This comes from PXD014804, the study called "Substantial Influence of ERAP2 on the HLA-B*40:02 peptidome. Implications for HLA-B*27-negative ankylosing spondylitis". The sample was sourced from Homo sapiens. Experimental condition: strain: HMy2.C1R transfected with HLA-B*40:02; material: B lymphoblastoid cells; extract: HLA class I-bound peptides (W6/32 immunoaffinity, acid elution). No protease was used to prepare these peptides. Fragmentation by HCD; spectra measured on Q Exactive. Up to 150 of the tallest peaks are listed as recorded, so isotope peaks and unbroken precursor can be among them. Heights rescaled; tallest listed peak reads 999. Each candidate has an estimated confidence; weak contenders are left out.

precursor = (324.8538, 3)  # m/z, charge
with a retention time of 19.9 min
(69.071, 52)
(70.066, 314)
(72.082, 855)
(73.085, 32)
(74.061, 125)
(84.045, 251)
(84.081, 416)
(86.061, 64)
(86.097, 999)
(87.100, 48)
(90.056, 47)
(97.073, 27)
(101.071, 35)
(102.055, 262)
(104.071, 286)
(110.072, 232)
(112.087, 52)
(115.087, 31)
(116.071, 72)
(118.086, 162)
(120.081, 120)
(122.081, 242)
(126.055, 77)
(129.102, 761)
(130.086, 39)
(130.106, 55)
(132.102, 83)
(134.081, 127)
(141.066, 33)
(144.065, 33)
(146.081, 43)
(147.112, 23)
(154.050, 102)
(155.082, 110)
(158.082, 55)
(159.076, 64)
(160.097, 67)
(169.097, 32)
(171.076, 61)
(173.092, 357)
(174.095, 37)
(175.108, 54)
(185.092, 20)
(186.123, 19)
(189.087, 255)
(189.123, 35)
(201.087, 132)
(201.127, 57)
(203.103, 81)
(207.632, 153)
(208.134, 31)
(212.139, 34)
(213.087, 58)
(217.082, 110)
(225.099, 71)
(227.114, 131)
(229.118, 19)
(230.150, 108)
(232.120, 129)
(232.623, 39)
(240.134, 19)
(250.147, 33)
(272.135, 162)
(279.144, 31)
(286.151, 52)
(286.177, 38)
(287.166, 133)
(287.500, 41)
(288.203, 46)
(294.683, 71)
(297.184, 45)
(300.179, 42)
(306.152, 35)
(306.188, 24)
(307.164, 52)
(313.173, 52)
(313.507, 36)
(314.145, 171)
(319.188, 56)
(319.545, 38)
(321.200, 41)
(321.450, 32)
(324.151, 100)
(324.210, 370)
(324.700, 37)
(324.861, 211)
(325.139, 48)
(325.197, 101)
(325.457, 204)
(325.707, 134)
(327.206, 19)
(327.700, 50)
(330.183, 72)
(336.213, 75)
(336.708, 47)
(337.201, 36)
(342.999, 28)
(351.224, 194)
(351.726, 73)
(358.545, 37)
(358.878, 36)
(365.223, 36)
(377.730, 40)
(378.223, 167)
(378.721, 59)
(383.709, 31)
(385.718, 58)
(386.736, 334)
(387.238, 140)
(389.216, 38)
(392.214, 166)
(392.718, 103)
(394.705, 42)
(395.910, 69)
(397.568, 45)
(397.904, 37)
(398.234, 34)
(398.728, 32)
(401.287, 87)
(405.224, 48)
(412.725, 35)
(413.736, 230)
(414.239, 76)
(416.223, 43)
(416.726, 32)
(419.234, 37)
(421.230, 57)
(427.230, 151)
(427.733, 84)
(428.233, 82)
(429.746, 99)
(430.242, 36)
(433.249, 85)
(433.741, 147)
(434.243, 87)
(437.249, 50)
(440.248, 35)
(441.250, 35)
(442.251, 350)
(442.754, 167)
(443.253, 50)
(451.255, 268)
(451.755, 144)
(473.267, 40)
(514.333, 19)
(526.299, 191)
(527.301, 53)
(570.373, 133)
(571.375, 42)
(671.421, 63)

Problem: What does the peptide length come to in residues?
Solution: 9 residues in total.

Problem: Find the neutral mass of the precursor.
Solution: A neutral mass of 971.540 Da follows from (m/z − 1.00728) × 3.

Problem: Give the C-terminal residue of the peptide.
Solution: Valine [V].

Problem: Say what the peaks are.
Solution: 118.09 y(1) +V, 189.12 y(2) +A, 286.18 y(3) +P, 570.37 y(5) +KR, 671.42 y(6) +T, 336.21 y(6)++, 386.74 y(7)++ +T, 451.26 y(8)++ +E, 201.09 b(2) +AE, 327.21 y(6)-H2O++, 327.70 y(6)-NH3++, 377.73 y(7)-H2O++, 378.22 y(7)-NH3++, 442.25 y(8)-H2O++, 419.23 b(8)-H2O++, 173.09 a(2), 325.20 int(RPA), 70.07 immonium P, 72.08 immonium V, 74.06 immonium T, 84.05 immonium E-H2O, 84.08 immonium K-NH3, 102.06 immonium E, 112.09 immonium R-NH3, 73.09 immonium V isotope, 174.10 a(2) isotope, 378.72 y(7)-NH3++ isotope, 387.24 y(7)++ isotope, 442.75 y(8)-H2O++ isotope, 443.25 y(8)-H2O++ 2nd isotope, 451.76 y(8)++ isotope, 571.38 y(5) isotope

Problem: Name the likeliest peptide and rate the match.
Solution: AETTKRPAV
Confidence in the match: high, 99%

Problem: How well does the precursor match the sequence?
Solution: Error in ppm: -0.4 (calculated m/z 324.8539).

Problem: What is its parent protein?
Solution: Serine/threonine-protein kinase Chk2 (CHEK2, O96017), residues 530 to 538.

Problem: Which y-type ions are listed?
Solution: y1, y2, y3, y5, y6, y7 and y8.

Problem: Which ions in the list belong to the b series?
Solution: b2.